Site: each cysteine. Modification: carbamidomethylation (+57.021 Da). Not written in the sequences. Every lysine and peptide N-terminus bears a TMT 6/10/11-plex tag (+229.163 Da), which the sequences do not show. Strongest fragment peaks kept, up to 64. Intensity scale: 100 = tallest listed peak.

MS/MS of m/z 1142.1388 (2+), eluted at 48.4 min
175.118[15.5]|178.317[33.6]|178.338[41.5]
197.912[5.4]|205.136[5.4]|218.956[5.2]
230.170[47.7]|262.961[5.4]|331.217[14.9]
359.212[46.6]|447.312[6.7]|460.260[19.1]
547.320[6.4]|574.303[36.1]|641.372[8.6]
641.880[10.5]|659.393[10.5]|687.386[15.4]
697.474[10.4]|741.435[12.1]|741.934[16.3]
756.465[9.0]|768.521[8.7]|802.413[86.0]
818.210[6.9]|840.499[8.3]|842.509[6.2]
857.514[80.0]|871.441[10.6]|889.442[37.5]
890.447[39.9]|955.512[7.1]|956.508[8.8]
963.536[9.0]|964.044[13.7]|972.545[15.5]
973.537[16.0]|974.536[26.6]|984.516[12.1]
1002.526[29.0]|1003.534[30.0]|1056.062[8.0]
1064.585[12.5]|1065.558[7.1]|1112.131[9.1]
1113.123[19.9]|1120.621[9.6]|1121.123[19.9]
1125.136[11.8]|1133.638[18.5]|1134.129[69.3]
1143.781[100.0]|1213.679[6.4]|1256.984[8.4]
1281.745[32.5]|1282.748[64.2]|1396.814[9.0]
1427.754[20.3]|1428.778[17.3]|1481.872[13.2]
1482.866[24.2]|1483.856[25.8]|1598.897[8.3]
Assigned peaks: [(175.118, "y1"), (230.170, "whole tag"), (331.217, "a1"), (359.212, "b1"), (460.260, "b2"), (574.303, "b3"), (641.372, "y9++"), (659.393, "a4"), (687.386, "b4"), (741.435, "y11++"), (741.934, "y11++ M+1"), (756.465, "y4"), (802.413, "b5"), (857.514, "y5"), (871.441, "b6-H2O"), (889.442, "b6"), (890.447, "b6 M+1"), (955.512, "y6-NH3"), (972.545, "y6"), (974.536, "a7"), (984.516, "b7-H2O"), (1002.526, "b7"), (1003.534, "b7 M+1"), (1281.745, "y9"), (1481.872, "y11")]
Likeliest peptide: ETNLDSLPLVDTHSKR
Chance of being right: 0.99
Mods: only the fixed ones; Calculated mass: 2282.2636 Da; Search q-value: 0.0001; From protein: Vimentin (VIM, P08670); Observed mass: 2282.263 Da

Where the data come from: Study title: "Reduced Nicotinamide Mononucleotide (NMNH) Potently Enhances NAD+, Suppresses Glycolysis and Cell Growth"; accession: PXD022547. organism=Homo sapiens. The sample: material: cultured cells. Digest: trypsin. The instrument was Orbitrap Fusion Lumos, and the fragmentation method was HCD.